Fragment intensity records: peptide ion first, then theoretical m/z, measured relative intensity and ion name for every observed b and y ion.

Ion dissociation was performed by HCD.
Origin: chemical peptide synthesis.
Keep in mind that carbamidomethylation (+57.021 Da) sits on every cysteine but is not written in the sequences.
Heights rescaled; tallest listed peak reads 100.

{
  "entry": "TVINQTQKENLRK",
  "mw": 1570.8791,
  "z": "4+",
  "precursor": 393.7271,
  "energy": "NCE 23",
  "mz": [201.123, 382.219, 394.243, 420.234, 457.928, 458.272, 490.951, 508.796, 530.341, 572.825, 629.847, 635.344, 686.389],
  "rel_int": [15, 1, 5, 10, 100, 61, 10, 11, 1, 15, 43, 5, 2],
  "annotation": ["b2", "y9+++", "y6++", "y10+++", "y11+++", "y7++", "y12+++", "y8++", "y4", "y9++", "y10++", "b11++", "y11++"]
}

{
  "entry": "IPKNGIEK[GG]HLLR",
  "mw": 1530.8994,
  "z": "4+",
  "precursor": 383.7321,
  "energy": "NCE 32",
  "mz": [175.119, 269.677, 288.203, 390.746, 401.287, 441.261, 455.267, 473.612, 510.303, 511.809, 538.346, 540.320, 597.341, 661.389, 780.484, 909.526, 1022.611, 1079.632, 1193.675],
  "rel_int": [50, 23, 50, 26, 69, 19, 18, 47, 9, 24, 100, 48, 74, 63, 41, 61, 10, 25, 16],
  "annotation": ["y1", "y4++", "y2", "y5++", "y3", "y10+++", "y6++", "y11+++", "b5", "y7++", "y4", "y8++", "y9++", "y10++", "y5", "y6", "y7", "y8", "y9"]
}

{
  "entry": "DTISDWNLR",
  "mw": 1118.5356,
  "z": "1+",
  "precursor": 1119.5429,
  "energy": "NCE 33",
  "mz": [175.119, 288.203, 330.166, 402.246, 417.198, 532.225, 588.325, 703.352, 718.304, 903.468, 945.431, 1004.516],
  "rel_int": [26, 6, 4, 3, 3, 5, 100, 2, 5, 3, 4, 58],
  "annotation": ["y1", "y2", "b3", "y3", "b4", "b5", "y4", "y5", "b6", "y7", "b8", "y8"]
}

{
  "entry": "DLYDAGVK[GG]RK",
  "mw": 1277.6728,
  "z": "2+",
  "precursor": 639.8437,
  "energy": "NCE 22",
  "mz": [147.113, 229.118, 303.214, 386.743, 392.182, 444.257, 507.209, 525.788, 545.352, 566.791, 578.246, 582.330, 644.420, 701.442, 734.336, 772.479, 887.506, 1050.569],
  "rel_int": [4, 28, 7, 55, 11, 25, 34, 100, 17, 8, 10, 75, 9, 40, 5, 58, 38, 19],
  "annotation": ["y1", "b2", "y2", "y6++", "b3", "y7++", "b4", "y8++", "y3", "b9++", "b5", "y9++", "y4", "y5", "b7", "y6", "y7", "y8"]
}

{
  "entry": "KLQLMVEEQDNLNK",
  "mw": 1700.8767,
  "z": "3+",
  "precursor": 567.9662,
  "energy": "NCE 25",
  "mz": [147.113, 242.186, 261.156, 307.688, 357.223, 366.188, 370.245, 374.240, 421.744, 430.709, 483.329, 486.265, 488.283, 495.230, 544.765, 603.310, 607.808, 610.285, 614.369, 664.829, 713.438, 721.371, 731.368, 842.480, 860.411, 989.453, 1088.522],
  "rel_int": [10, 2, 18, 6, 5, 10, 13, 8, 7, 8, 37, 4, 14, 1, 8, 49, 1, 2, 100, 5, 79, 6, 52, 47, 47, 30, 8],
  "annotation": ["y1", "b2", "y2", "b5++", "b6++", "y6++", "b3", "y3", "b7++", "y7++", "b4", "b8++", "y4", "y8++", "y9++", "y5", "b10++", "y10++", "b5", "b11++", "b6", "b12++", "y6", "b7", "y7", "y8", "y9"]
}

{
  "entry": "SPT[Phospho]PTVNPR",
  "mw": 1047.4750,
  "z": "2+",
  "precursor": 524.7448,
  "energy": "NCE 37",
  "mz": [175.119, 185.092, 272.172, 342.195, 366.106, 386.215, 485.283, 586.331, 683.383],
  "rel_int": [19, 23, 17, 15, 10, 30, 18, 26, 100],
  "annotation": ["y1", "b2", "y2", "y6++", "b3", "y3", "y4", "y5", "y6"]
}

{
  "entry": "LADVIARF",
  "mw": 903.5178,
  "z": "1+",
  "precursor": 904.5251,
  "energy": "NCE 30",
  "mz": [166.086, 300.155, 322.187, 399.224, 506.309, 512.308, 583.345, 605.377, 720.404, 739.446],
  "rel_int": [4, 25, 4, 38, 5, 13, 4, 100, 6, 18],
  "annotation": ["y1", "b3", "y2", "b4", "y4", "b5", "b6", "y5", "y6", "b7"]
}

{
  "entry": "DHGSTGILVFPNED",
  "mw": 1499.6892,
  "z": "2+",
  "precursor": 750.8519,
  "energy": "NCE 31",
  "mz": [134.045, 253.093, 263.087, 310.115, 377.130, 391.196, 397.147, 440.730, 474.183, 498.194, 555.216, 621.251, 668.300, 781.384, 880.452, 1027.521, 1124.573, 1238.616],
  "rel_int": [1, 8, 4, 5, 12, 3, 4, 3, 100, 4, 14, 50, 42, 51, 68, 43, 1, 1],
  "annotation": ["y1", "b2", "y2", "b3", "y3", "b8++", "b4", "b9++", "y4", "b5", "b6", "y5", "b7", "b8", "b9", "b10", "b11", "b12"]
}

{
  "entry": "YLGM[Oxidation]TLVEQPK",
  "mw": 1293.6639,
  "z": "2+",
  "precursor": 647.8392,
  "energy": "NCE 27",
  "mz": [147.113, 244.166, 277.155, 334.176, 372.224, 481.212, 501.267, 509.766, 566.308, 582.259, 600.335, 695.343, 713.419, 794.412, 814.467, 923.454, 961.502, 1018.524, 1051.513, 1131.608],
  "rel_int": [2, 30, 41, 17, 8, 8, 27, 6, 12, 3, 30, 3, 20, 2, 35, 2, 9, 100, 3, 5],
  "annotation": ["y1", "y2", "b2", "b3", "y3", "b4", "y4", "y9++", "y10++", "b5", "y5", "b6", "y6", "b7", "y7", "b8", "y8", "y9", "b9", "y10"]
}

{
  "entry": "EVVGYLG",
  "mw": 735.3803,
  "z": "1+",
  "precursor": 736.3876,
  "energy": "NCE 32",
  "mz": [189.123, 229.118, 328.187, 352.187, 385.208, 409.208, 508.277, 548.271, 661.356],
  "rel_int": [49, 100, 20, 11, 67, 5, 11, 33, 4],
  "annotation": ["y2", "b2", "b3", "y3", "b4", "y4", "y5", "b5", "b6"]
}

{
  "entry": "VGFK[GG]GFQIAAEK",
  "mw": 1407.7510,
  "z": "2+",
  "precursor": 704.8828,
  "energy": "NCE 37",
  "mz": [147.113, 157.097, 276.155, 304.166, 347.193, 418.230, 439.730, 496.272, 531.314, 546.303, 553.304, 603.325, 626.838, 655.349, 659.372, 750.393, 806.441, 863.462, 878.452, 991.536, 1105.600, 1252.668, 1309.690],
  "rel_int": [30, 8, 18, 4, 41, 56, 2, 7, 26, 8, 13, 4, 5, 1, 15, 4, 16, 100, 12, 6, 16, 2, 3],
  "annotation": ["y1", "b2", "y2", "b3", "y3", "y4", "b7++", "b8++", "y5", "b4", "y9++", "b5", "y10++", "y11++", "y6", "b6", "y7", "y8", "b7", "b8", "y9", "y10", "y11"]
}

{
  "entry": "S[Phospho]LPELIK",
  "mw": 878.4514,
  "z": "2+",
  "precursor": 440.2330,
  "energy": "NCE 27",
  "mz": [147.113, 260.197, 281.090, 300.192, 373.281, 502.324, 599.376, 712.460],
  "rel_int": [4, 2, 2, 65, 3, 4, 100, 3],
  "annotation": ["y1", "y2", "b2", "y5++", "y3", "y4", "y5", "y6"]
}

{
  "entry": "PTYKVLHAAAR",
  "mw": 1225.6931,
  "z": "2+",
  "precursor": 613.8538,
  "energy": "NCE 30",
  "mz": [175.119, 199.108, 246.156, 317.193, 362.171, 388.230, 433.272, 490.266, 514.804, 525.289, 565.327, 589.334, 638.373, 702.419, 737.442, 839.477, 865.537, 981.552, 1028.600, 1129.648],
  "rel_int": [19, 29, 2, 8, 12, 23, 23, 29, 68, 56, 40, 32, 100, 13, 93, 9, 50, 3, 41, 13],
  "annotation": ["y1", "b2", "y2", "y3", "b3", "y4", "y8++", "b4", "y9++", "y5", "y10++", "b5", "y6", "b6", "y7", "b7", "y8", "b9", "y9", "y10"]
}